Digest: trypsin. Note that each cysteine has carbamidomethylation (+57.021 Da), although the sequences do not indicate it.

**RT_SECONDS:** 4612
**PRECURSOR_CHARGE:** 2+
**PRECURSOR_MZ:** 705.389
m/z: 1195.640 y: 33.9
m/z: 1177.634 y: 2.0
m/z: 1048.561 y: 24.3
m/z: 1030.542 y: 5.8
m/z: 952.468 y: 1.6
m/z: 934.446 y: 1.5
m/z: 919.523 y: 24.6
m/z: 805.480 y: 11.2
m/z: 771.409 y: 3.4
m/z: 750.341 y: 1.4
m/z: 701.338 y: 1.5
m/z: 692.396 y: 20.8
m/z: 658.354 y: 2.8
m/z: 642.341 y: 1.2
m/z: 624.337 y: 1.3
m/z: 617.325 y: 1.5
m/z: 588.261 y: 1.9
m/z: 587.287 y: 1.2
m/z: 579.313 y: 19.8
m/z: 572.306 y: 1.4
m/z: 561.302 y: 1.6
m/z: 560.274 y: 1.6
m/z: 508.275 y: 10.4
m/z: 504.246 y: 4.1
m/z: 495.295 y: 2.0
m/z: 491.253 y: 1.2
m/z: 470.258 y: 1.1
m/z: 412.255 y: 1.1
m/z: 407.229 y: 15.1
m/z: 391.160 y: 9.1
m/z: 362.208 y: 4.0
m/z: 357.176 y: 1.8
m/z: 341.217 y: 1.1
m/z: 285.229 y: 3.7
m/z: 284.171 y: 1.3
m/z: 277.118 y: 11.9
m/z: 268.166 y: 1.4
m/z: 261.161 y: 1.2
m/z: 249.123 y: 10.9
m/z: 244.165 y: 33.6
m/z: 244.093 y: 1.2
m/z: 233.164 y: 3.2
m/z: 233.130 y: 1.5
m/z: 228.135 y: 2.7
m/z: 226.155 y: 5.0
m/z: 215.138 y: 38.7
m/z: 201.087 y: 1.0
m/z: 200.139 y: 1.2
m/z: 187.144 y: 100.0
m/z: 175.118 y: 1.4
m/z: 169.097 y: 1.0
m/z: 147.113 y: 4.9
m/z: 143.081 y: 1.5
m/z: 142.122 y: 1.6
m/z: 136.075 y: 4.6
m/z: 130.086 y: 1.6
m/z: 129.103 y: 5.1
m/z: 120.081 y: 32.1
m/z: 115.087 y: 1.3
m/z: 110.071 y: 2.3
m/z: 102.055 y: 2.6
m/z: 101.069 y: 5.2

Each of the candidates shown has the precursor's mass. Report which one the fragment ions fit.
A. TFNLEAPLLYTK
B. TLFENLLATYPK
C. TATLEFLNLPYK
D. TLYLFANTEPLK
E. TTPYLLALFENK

B, namely TLFENLLATYPK.

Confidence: 99%
Annotated peaks:
147.113  y_1 +K
244.165  y_2 +P
407.229  y_3 +Y
508.275  y_4 +T
579.313  y_5 +A
692.396  y_6 +L
805.480  y_7 +L
919.523  y_8 +N
1048.561  y_9 +E
1195.640  y_10 +F
215.138  b_2 +TL
362.208  b_3 +F
491.253  b_4 +E
129.103  y_1-H2O
130.086  y_1-NH3
226.155  y_2-H2O
561.302  y_5-H2O
1177.634  y_10-H2O
587.287  b_5-H2O
588.261  b_5-NH3
187.144  a_2
200.139  internal NL-CO
228.135  internal NL
233.164  internal LF-CO
244.093  internal EN
249.123  internal FE-CO
261.161  internal LF
277.118  internal FE
341.217  internal NLL
357.176  internal ENL
391.160  internal FEN
412.255  internal NLLA
470.258  internal ENLL
504.246  internal LFEN
102.055  immonium E
120.081  immonium F
136.075  immonium Y